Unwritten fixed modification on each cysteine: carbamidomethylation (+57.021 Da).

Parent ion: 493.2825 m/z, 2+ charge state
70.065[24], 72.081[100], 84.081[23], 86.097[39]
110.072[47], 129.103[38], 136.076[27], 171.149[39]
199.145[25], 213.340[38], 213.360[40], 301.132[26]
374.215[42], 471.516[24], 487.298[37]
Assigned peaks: imm V (72.081), imm L/I (86.097), imm H (110.072), imm Y (136.076), a2 (171.149), b2 (199.145), YH internal (301.132), y4 (374.215), y5 (487.298)
Match: VVYHLAAGR
Reliability: probable, 90%
Elemental formula: C45H72N14O11
Theoretical neutral mass: 984.5505 Da
Mass error: -0.1 ppm
Cleavages seen: 3 of 8
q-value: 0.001
Observed mass: 984.550 Da
Order not shown by the fragments: Y3-H4, A6-R9

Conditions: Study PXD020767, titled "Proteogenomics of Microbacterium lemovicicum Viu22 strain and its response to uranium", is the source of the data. The sample is from Microbacterium sp. LEw-1055. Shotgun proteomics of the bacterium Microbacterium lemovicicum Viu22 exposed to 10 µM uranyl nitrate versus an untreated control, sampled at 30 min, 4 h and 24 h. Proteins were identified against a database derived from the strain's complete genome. Experimental condition: strain: Viu22. Digest: trypsin. Instrument used: Q Exactive HF.